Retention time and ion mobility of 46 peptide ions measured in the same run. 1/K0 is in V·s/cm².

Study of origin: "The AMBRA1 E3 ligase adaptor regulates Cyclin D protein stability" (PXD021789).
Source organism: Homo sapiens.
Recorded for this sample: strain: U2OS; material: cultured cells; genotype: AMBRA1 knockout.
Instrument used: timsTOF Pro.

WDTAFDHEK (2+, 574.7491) RT 11.0 min; 1/K0 = 0.901
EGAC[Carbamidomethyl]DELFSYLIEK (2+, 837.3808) RT 29.7 min; 1/K0 = 1.074
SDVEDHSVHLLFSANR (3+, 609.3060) RT 18.3 min; 1/K0 = 0.856
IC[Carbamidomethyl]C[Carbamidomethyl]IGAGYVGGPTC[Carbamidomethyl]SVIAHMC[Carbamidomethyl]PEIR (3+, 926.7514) RT 25.9 min; 1/K0 = 1.046
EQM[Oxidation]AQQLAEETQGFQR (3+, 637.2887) RT 15.9 min; 1/K0 = 0.901
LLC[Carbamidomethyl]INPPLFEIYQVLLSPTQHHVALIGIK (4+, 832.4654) RT 42.7 min; 1/K0 = 1.039
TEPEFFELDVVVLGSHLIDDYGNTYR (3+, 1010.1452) RT 40.8 min; 1/K0 = 1.055
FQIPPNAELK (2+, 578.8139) RT 19.3 min; 1/K0 = 0.925
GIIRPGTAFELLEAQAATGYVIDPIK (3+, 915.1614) RT 35.0 min; 1/K0 = 1.019
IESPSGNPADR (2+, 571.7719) RT 4.8 min; 1/K0 = 0.877
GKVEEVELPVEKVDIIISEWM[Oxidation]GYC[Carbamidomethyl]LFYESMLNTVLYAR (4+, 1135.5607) RT 46.9 min; 1/K0 = 1.061
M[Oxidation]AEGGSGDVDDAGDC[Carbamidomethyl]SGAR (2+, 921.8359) RT 4.6 min; 1/K0 = 1.086
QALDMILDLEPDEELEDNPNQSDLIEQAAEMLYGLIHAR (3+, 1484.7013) RT 47.0 min; 1/K0 = 1.251
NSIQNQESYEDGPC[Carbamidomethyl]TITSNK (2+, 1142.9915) RT 13.5 min; 1/K0 = 1.207
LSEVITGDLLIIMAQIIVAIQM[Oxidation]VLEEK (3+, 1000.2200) RT 47.5 min; 1/K0 = 1.225
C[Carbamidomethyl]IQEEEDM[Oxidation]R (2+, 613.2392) RT 5.3 min; 1/K0 = 0.901
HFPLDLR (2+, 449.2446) RT 17.4 min; 1/K0 = 0.858
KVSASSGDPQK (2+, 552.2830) RT 5.4 min; 1/K0 = 0.879
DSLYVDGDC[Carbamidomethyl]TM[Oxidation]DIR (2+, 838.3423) RT 15.7 min; 1/K0 = 1.061
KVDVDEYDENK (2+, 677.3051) RT 6.7 min; 1/K0 = 0.948
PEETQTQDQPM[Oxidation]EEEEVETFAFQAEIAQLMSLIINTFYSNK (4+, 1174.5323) RT 47.2 min; 1/K0 = 1.080
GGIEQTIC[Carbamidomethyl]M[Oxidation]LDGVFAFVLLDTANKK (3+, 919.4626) RT 44.5 min; 1/K0 = 1.154
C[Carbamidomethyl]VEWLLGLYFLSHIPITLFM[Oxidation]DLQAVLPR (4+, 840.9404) RT 47.3 min; 1/K0 = 1.066
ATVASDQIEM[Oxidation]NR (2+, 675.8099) RT 7.6 min; 1/K0 = 0.948
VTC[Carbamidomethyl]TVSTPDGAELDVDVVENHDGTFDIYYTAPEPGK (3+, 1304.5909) RT 29.3 min; 1/K0 = 1.175
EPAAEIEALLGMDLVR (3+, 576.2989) RT 36.3 min; 1/K0 = 0.876
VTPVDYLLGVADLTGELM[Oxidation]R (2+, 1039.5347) RT 40.3 min; 1/K0 = 1.201
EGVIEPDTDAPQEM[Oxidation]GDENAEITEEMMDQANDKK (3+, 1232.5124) RT 21.8 min; 1/K0 = 1.114
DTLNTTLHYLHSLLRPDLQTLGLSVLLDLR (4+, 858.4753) RT 44.6 min; 1/K0 = 0.950
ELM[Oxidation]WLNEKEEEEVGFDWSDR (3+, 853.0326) RT 26.9 min; 1/K0 = 0.970
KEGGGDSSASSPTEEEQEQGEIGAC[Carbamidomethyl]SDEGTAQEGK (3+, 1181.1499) RT 10.3 min; 1/K0 = 1.114
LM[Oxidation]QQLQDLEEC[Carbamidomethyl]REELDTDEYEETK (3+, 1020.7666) RT 20.8 min; 1/K0 = 1.064
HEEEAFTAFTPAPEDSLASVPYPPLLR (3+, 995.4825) RT 32.8 min; 1/K0 = 1.029
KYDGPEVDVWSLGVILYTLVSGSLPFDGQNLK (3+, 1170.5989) RT 47.1 min; 1/K0 = 1.121
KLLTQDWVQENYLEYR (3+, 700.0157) RT 24.1 min; 1/K0 = 0.922
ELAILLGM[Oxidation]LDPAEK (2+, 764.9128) RT 29.4 min; 1/K0 = 1.055
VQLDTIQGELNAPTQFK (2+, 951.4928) RT 23.3 min; 1/K0 = 1.174
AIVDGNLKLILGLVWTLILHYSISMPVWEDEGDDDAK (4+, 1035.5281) RT 47.1 min; 1/K0 = 0.982
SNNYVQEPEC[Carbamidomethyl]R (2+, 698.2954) RT 7.9 min; 1/K0 = 0.955
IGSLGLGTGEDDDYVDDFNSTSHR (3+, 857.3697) RT 22.0 min; 1/K0 = 1.047
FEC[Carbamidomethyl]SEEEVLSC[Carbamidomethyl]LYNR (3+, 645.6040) RT 24.2 min; 1/K0 = 0.932
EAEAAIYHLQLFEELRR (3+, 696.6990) RT 26.2 min; 1/K0 = 0.960
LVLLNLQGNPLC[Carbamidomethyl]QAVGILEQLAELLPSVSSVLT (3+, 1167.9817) RT 47.5 min; 1/K0 = 1.186
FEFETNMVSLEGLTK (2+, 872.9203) RT 29.2 min; 1/K0 = 1.098
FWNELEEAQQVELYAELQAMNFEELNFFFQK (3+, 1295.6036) RT 46.9 min; 1/K0 = 1.216
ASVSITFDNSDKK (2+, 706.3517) RT 12.3 min; 1/K0 = 1.010